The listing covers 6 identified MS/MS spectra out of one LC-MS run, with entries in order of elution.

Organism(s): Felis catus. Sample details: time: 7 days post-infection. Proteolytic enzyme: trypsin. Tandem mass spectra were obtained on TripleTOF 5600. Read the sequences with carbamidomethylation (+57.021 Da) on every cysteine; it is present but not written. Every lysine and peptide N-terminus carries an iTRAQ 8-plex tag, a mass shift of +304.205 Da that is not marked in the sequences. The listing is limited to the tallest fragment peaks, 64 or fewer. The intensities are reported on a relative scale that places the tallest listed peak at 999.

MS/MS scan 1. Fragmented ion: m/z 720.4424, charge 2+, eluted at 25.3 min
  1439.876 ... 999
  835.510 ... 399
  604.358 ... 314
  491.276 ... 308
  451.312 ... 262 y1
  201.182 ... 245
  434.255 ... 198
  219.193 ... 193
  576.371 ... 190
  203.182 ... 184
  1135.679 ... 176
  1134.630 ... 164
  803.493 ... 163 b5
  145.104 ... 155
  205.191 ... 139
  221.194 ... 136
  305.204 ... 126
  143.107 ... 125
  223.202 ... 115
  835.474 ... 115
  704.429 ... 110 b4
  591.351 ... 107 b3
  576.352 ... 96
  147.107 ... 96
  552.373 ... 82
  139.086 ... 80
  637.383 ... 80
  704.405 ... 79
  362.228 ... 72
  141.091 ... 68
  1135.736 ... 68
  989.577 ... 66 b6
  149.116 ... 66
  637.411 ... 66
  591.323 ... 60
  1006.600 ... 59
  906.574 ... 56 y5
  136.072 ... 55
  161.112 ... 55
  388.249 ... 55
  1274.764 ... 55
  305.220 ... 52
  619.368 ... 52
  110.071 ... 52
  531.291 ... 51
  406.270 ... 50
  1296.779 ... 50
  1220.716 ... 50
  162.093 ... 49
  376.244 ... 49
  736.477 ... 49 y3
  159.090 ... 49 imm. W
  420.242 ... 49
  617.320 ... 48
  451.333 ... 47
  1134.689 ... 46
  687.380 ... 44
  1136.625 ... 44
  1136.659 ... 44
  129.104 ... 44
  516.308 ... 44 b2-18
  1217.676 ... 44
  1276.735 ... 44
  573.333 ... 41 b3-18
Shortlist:
* TQGIVWK (good)
Mass error: -3.8 ppm
Bonds covered: 5 of 6
Source protein: Calpain-2 catalytic subunit (CAPN2, A0ABI7WJN4)
Residues: 70-76

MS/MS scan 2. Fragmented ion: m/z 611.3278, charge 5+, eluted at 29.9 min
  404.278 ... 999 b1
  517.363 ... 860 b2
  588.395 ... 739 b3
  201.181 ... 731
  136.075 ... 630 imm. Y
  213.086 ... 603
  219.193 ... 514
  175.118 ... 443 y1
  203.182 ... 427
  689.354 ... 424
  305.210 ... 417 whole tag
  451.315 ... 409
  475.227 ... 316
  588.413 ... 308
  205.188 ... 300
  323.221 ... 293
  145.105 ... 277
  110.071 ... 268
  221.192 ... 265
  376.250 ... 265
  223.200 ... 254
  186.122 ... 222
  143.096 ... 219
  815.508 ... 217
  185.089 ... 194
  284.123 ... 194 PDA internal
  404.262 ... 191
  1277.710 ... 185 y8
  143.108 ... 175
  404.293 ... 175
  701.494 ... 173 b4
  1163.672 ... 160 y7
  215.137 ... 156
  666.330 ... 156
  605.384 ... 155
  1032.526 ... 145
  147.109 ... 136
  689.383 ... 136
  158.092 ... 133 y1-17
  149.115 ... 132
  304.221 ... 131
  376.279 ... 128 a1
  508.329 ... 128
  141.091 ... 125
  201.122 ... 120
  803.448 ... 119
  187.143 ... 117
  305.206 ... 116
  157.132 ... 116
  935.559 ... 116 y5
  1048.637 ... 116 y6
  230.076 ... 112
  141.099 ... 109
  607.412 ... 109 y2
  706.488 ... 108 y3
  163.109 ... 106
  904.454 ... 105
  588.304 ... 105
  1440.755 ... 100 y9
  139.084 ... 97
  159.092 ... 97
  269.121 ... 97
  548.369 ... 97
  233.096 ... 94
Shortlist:
* VIAINVDDPDAANYNDINDVKR (firm)
Mass error: -2.0 ppm
Bonds covered: 12 of 21
Source protein: inorganic diphosphatase (PPA1, A0ABI7YW96)
Residues: 156-177

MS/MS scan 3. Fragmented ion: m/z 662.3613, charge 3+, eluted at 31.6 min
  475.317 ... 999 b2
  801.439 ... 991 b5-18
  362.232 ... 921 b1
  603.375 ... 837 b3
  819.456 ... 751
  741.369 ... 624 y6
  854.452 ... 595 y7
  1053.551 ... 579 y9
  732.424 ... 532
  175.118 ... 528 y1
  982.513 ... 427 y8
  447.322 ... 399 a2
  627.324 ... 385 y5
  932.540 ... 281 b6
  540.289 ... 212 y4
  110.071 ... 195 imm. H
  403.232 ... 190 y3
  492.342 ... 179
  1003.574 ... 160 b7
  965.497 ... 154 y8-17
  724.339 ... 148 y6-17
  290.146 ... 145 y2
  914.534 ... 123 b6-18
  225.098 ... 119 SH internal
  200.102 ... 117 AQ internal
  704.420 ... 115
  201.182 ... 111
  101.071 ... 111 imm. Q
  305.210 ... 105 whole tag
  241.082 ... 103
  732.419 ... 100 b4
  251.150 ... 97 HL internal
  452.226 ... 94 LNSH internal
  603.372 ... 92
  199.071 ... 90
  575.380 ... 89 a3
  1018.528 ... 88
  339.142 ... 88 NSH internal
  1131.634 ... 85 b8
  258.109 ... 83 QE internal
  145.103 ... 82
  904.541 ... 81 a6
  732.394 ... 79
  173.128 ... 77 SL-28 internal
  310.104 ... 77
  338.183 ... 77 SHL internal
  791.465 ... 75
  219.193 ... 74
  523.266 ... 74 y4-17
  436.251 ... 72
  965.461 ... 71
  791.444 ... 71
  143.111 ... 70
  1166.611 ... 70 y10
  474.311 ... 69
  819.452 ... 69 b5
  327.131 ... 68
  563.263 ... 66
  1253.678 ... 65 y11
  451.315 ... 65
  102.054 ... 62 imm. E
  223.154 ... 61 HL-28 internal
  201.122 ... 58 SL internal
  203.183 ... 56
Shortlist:
* GLQESLAQLNSHLDR (firm)
Mass error: -1.2 ppm
Bonds covered: 14 of 14
Source protein: Apolipoprotein A-IV (APOA4, M3W955)
Residues: 284-298

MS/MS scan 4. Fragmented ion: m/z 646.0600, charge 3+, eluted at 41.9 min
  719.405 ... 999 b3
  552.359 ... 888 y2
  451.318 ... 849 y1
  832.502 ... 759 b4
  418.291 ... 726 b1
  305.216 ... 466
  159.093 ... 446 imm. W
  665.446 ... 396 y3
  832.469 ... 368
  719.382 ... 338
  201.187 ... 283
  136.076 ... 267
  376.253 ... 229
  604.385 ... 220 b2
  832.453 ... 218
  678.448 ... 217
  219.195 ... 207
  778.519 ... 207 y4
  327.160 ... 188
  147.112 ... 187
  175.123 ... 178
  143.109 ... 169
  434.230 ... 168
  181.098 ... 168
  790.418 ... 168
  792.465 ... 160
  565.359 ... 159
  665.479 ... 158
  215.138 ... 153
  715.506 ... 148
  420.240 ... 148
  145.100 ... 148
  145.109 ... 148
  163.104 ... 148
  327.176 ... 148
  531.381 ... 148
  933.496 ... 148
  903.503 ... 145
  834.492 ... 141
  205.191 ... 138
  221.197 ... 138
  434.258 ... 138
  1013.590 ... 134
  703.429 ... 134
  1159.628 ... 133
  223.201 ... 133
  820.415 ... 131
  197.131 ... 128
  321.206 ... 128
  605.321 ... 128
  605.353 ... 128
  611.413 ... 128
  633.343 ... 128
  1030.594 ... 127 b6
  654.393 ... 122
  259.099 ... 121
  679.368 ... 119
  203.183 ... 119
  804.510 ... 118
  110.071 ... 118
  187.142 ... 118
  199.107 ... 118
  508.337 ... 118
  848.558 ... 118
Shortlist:
* IWDIPTQLLTK (firm)
Mass error: -3.8 ppm
Bonds covered: 9 of 10
Source protein: Coronin (CORO2A, A0ABI7WT07)
Residues: 109-119

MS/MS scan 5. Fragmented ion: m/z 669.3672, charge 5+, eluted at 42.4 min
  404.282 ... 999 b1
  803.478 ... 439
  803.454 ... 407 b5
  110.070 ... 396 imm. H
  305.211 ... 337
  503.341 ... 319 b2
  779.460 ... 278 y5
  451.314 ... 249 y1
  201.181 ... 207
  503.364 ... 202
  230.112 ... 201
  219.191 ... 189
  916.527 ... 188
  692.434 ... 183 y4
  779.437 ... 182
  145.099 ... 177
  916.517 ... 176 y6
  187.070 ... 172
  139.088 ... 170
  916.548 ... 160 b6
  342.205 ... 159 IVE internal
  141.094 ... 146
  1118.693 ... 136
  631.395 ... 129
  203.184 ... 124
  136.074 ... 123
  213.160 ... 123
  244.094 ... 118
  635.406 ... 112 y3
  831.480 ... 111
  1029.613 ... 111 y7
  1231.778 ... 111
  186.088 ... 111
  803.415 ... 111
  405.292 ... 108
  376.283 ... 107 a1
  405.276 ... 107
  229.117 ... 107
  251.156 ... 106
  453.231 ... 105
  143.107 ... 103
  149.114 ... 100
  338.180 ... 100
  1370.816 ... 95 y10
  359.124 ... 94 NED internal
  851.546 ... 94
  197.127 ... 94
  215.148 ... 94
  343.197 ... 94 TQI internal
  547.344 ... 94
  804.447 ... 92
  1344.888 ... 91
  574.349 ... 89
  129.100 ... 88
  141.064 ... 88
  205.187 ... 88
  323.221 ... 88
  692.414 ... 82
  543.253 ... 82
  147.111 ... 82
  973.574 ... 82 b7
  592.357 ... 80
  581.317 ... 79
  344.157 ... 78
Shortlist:
* VVQGDIGEANEDVTQIVEILHSGPSK (good)
Mass error: +2.0 ppm
Bonds covered: 12 of 25
Source protein: RNA helicase (DDX42, A0ABI7X8T2)
Residues: 459-484

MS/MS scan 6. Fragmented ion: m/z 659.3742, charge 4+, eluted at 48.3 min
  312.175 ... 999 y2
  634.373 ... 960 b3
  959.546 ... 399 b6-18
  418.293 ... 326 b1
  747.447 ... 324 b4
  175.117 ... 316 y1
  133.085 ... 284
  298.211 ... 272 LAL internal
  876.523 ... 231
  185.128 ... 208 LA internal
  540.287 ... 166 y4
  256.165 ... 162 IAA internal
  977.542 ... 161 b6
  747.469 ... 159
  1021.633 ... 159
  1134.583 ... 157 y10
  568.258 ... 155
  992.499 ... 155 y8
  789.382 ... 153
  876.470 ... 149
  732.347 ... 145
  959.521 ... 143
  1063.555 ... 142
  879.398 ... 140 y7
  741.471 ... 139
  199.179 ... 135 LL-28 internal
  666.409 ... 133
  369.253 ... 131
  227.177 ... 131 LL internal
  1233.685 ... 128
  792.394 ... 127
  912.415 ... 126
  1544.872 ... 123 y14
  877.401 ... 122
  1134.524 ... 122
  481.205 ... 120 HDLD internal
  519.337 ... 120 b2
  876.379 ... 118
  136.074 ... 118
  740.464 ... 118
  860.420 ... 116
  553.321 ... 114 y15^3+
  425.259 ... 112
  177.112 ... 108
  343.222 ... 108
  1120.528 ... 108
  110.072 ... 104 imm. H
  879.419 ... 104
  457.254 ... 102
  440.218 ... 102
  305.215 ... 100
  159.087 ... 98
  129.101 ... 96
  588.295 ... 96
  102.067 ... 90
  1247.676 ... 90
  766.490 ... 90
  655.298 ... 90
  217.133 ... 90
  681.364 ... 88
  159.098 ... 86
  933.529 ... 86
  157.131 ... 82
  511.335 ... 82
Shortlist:
* LTDLETLALLIAALSHDLDHR (firm)
Mass error: -0.7 ppm
Bonds covered: 12 of 20
Source protein: Phosphodiesterase (PDE5A, A0ABI7XKT9)
Residues: 628-648